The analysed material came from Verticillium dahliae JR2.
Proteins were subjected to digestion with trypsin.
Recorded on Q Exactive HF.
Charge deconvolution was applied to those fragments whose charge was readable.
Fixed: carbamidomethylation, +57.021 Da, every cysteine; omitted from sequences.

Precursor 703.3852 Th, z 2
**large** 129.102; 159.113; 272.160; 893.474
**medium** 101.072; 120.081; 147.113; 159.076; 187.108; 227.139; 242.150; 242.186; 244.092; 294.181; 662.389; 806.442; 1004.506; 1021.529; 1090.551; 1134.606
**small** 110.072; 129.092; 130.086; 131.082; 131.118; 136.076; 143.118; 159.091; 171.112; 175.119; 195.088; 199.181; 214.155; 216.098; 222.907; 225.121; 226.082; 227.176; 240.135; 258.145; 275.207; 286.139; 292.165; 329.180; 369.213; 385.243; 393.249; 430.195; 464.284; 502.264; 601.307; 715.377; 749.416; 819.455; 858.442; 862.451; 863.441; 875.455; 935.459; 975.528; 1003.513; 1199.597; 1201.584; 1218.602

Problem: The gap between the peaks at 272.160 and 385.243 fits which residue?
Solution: The gap amounts to 113.083; the matching residue is leucine or isoleucine (L/I) at residue mass 113.084.

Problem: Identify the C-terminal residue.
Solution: Lysine, symbol K.

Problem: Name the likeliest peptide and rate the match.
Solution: SAILQSGSPTAVFK (99%)

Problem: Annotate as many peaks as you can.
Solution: 101.072: imm Q | 120.081: imm F | 129.102: y1-H2O | 130.086: y1-NH3 | 131.082: a2 | 143.118: internal AV-CO | 147.113: y1 | 159.076: b2 | 171.112: internal AV | 199.181: internal IL-CO | 214.155: internal LQ-CO | 216.098: internal QS | 227.176: internal IL | 242.150: internal LQ | 272.160: b3 | 286.139: internal SPT | 294.181: y2 | 329.180: internal LQS | 369.213: internal PTAV | 385.243: b4 | 393.249: y3 | 464.284: y4 | 502.264: y10-H2O^2+ | 662.389: y6 | 749.416: y7 | 806.442: y8 | 875.455: y9-H2O | 893.474: y9 | 1003.513: y10-H2O | 1004.506: y10-NH3 | 1021.529: y10 | 1134.606: y11

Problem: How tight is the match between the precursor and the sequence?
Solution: Referenced to the computed m/z of 703.3879, the error is -3.9 ppm.

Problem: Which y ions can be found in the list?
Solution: y1, y2, y3, y4, y6, y7, y8, y9, y10 and y11.

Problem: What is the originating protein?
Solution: Carboxylic ester hydrolase (BJF96_g2788, A0AA44WM51), residues 246 to 259; it is shared, with other genes numbering 2.